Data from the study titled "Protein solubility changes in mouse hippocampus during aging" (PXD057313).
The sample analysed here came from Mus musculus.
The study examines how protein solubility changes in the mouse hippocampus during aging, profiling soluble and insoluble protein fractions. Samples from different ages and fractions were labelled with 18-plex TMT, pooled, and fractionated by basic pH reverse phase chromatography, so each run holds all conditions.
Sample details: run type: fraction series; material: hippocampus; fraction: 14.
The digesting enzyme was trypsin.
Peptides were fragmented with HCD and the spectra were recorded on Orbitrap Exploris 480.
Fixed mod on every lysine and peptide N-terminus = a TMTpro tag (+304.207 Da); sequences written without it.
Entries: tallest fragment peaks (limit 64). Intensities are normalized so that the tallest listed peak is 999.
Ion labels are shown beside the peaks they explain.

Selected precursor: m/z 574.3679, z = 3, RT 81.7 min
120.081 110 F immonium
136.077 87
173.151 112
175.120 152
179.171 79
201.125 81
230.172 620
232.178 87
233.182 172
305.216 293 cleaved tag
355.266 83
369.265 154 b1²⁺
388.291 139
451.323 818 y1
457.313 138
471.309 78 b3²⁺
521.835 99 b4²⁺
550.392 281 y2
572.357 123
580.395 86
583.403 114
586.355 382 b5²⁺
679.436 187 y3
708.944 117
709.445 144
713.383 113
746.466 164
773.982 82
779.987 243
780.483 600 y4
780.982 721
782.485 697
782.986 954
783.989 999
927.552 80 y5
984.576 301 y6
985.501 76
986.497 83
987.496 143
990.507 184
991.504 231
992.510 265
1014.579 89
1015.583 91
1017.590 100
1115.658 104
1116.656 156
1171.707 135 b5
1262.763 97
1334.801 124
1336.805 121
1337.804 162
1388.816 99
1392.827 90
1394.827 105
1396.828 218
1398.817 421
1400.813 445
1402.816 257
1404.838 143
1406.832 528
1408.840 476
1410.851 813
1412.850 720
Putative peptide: KGFTEVK (almost certain, 99%)
Theoretical neutral mass: 1720.0705 Da; Precursor mass error: +6.6 ppm; Bond coverage: 6 of 6; Organism: Mus musculus; Precursor neutral mass: 1720.082 Da; Residues the ladder does not order: none